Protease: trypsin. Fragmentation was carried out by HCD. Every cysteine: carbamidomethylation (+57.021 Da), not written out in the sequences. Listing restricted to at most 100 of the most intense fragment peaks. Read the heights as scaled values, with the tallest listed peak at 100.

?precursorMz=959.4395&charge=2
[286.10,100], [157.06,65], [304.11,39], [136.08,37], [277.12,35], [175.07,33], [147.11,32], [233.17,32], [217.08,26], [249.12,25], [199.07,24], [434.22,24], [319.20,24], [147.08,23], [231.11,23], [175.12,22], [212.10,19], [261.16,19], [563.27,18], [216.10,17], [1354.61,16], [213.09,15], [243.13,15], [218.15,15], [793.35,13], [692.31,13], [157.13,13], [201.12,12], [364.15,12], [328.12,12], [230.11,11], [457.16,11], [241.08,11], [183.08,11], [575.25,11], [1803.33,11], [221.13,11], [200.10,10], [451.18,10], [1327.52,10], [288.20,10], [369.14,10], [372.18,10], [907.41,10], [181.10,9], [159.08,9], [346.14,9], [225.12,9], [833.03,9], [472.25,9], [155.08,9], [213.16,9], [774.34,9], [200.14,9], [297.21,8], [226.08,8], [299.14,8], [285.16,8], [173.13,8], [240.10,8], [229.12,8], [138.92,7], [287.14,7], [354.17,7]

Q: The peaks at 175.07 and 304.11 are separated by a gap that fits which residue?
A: Between the peaks lies a gap of 129.04, matching glutamate (E), for which the residue mass is 129.04.

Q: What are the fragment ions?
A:
a2 147.08
y1 147.11
b2-H2O 157.06
b2 175.07
internal SE-H2O 199.07
internal AQ 200.10
y2-H2O 200.14
y2-NH3 201.12
internal QT-H2O 212.10
internal NT 216.10
internal SE 217.08
y2 218.15
internal TF-CO 221.13
internal QT 230.11
internal TF-H2O 231.11
internal FL-CO 233.17
internal TF 249.12
internal FL 261.16
internal EF 277.12
b3-H2O 286.10
b3 304.11
y3 319.20
internal SEF-H2O 346.14
internal SEF 364.15
y4 434.22
b4 451.18
y5 563.27
y6 692.31
y8 907.41
y12 1354.61

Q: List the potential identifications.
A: SSEFLAQTFNTEEDTAK - 99%

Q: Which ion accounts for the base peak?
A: The ion observed at m/z 286.10 is b3-H2O. It represents the first 3 residues (SSE), charge 1+ after loss of water.